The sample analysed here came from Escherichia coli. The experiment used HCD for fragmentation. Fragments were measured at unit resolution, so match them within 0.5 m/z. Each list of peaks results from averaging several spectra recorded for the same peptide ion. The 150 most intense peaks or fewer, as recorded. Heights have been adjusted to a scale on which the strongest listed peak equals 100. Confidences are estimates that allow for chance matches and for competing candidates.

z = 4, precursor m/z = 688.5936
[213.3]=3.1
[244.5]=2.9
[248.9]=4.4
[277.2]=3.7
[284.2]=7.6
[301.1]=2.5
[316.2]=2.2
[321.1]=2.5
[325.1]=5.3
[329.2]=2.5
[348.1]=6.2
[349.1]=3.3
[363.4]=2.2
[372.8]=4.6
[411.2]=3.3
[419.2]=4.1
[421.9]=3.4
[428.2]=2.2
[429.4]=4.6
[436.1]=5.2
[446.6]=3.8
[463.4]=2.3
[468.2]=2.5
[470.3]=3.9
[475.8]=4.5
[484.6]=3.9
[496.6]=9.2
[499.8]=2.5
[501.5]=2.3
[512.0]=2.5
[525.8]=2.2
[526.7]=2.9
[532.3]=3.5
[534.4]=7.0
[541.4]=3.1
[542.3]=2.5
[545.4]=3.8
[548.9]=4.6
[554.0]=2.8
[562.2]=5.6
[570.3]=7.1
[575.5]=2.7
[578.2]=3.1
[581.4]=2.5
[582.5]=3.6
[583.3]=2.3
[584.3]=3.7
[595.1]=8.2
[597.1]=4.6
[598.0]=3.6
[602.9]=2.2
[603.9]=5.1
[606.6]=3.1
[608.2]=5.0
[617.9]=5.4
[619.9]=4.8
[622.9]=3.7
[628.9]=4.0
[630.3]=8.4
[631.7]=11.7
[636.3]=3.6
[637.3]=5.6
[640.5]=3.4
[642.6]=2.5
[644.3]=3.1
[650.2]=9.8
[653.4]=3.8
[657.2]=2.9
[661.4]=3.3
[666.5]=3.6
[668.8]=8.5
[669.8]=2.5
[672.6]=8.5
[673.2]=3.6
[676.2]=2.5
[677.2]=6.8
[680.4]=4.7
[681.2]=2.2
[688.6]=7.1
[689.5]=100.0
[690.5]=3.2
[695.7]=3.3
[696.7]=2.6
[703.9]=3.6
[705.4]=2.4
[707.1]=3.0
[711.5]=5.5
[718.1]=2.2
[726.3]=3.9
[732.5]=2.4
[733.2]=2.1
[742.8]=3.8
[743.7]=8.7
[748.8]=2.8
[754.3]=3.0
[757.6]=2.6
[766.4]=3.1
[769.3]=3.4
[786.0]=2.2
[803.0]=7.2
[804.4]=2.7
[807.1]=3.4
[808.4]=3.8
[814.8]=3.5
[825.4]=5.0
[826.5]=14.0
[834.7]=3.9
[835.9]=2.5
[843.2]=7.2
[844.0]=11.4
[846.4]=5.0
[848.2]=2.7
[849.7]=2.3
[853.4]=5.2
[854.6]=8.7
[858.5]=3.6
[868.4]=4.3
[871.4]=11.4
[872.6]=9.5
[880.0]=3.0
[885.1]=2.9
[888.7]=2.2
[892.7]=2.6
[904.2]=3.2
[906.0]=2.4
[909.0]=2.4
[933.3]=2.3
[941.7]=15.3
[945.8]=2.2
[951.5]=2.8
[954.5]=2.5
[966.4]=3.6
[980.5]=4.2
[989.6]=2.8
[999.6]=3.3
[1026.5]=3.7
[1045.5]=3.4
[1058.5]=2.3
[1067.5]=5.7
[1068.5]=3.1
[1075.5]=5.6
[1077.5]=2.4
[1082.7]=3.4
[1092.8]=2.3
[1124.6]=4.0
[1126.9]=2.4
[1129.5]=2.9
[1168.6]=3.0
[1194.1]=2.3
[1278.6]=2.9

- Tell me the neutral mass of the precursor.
  Multiplying (m/z − 1.00728) by 4 gives a neutral mass of 2750.345 Da.

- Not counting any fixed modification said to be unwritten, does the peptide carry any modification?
  Yes, the peptide bears oxidation on M1, carbamidomethylation on C15 and carbamidomethylation on C21.

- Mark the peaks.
  871.4 y6, 854.6 y14^2, 630.3 y4, 284.2 y2, 843.2 b16^2, 534.4 y8^2, 348.1 b3, 1067.5 y8, 853.4 y6-H2O, 419.2 b4, 1124.6 y9, 470.3 y3, 1068.5 y8+i, 748.8 y12^2

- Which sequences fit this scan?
  - M[Oxidation]EAAGKPTNKPNLVC[Carbamidomethyl]GPVQIC[Carbamidomethyl]WHK (confidence 99%)